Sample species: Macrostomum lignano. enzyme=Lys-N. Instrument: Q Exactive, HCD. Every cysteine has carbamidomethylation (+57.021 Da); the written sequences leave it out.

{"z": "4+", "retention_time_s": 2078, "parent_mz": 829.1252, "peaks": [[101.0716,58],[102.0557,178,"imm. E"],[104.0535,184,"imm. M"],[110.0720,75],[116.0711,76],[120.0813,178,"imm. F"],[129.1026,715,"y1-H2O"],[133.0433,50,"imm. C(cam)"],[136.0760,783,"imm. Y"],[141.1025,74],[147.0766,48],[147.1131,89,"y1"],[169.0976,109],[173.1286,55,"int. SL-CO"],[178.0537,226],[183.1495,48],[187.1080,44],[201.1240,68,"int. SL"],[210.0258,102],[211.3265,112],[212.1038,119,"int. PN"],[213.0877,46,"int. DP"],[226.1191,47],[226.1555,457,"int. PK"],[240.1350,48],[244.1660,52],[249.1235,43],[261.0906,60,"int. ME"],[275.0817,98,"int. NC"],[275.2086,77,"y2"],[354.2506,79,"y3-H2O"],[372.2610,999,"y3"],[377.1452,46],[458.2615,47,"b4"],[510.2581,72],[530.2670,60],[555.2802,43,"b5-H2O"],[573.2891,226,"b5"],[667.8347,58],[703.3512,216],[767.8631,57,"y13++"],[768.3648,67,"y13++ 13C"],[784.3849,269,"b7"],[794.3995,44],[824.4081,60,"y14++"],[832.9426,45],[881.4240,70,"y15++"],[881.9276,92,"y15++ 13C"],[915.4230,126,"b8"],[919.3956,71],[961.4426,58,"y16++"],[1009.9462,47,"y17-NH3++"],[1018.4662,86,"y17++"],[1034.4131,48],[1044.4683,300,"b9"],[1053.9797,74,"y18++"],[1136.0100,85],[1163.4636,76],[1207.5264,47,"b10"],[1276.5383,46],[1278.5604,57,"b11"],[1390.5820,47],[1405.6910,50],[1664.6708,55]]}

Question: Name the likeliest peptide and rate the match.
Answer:
1. KSLEDPNMEYANCNLEDAEANRDFDPKK (99%)

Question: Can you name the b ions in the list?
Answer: b4, b5, b7, b8, b9, b10 and b11.